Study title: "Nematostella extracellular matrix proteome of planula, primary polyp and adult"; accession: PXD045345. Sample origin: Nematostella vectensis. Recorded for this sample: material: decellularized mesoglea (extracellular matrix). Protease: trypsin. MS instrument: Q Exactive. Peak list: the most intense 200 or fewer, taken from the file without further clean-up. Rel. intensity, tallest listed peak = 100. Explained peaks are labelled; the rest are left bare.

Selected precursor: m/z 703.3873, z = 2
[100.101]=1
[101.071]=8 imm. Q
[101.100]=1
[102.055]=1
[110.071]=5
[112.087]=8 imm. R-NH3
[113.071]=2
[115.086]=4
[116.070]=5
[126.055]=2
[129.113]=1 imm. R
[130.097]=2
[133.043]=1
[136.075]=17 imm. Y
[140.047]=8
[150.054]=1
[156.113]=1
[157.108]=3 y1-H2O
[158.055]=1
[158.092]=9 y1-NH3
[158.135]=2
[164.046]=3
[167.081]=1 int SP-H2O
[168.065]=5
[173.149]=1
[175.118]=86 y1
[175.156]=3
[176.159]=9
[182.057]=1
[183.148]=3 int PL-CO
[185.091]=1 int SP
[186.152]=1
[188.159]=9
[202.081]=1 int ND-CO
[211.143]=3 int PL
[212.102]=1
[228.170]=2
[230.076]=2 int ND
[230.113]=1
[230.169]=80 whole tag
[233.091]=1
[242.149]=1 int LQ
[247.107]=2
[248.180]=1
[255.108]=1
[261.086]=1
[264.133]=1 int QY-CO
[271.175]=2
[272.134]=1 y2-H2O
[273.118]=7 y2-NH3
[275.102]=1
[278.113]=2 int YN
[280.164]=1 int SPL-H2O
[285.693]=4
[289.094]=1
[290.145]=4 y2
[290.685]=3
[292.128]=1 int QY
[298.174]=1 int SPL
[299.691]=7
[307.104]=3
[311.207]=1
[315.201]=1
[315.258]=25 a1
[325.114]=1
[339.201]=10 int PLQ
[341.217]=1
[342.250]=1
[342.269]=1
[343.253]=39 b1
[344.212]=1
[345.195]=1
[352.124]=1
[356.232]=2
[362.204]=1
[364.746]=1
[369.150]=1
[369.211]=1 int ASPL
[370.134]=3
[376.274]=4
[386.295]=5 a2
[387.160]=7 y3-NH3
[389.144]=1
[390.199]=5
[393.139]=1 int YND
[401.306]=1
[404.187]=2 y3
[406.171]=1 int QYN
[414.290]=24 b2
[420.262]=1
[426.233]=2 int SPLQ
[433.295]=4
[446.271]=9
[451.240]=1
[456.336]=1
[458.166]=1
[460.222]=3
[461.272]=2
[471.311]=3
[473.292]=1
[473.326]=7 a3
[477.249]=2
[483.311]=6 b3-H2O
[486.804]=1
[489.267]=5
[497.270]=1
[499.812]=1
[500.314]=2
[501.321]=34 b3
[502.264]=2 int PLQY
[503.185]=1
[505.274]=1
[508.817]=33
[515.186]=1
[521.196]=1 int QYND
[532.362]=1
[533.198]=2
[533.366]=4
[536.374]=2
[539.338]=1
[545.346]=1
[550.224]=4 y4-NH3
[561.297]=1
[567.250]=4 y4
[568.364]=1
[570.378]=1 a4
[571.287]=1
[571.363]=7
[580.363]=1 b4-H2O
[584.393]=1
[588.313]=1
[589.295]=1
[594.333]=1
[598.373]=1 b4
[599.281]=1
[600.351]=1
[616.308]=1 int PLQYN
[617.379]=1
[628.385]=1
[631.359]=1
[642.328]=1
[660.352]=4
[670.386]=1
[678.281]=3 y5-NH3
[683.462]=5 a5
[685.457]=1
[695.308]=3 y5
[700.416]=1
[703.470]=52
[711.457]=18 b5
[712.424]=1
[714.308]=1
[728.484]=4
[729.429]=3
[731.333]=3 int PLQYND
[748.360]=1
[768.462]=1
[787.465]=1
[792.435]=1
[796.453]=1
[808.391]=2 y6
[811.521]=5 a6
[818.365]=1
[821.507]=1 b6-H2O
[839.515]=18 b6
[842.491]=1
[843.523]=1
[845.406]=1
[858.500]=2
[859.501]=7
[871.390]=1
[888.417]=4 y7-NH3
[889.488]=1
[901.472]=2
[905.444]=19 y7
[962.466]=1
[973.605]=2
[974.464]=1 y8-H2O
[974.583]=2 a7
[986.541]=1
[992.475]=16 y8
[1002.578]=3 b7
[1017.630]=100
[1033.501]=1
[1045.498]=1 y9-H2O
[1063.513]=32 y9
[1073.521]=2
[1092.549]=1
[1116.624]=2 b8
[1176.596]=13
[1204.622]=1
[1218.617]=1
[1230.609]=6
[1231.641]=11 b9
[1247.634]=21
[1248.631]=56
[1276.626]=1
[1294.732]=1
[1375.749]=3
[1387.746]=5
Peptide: (+229.16)-LASPLQYNDR
Est. probability: 0.99
PTMs: a TMT 6/10/11-plex tag on the N-terminus
Protein match: Peptidase S1 domain-containing protein (NEMVEDRAFT_v1g236044, A7SX50)
Protein positions: 150-159
Order not shown by the fragments: none